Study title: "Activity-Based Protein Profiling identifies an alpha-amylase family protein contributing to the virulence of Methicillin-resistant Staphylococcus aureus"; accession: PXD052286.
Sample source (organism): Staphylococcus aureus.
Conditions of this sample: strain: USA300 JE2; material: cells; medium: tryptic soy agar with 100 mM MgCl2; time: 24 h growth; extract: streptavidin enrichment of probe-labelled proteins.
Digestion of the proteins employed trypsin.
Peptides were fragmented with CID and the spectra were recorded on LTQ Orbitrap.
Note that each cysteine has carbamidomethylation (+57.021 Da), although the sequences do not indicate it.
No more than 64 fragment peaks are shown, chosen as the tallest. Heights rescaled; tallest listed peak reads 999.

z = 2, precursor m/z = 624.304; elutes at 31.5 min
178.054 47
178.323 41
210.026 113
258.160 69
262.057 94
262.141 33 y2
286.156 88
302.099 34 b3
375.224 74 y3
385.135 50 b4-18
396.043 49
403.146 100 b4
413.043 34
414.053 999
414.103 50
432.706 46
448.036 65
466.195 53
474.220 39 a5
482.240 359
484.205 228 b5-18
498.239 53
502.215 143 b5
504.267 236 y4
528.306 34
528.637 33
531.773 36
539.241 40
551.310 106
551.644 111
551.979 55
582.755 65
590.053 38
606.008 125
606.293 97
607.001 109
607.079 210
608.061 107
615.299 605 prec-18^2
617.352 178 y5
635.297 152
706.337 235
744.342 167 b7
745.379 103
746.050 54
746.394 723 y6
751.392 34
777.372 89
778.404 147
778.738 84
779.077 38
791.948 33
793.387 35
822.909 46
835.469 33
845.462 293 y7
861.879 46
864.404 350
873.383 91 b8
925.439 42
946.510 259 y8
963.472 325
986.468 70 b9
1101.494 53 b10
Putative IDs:
- N[+0.9840]GETVEIEIDK - 0.98
Mods: deamidation on N1 | Molecular formula: C52H86N12O23 | Protein: Pyruvate carboxylase (pycA, A0A0H3JRU9) | Neutral mass: 1246.593 Da | Order taken from the database: N1-E3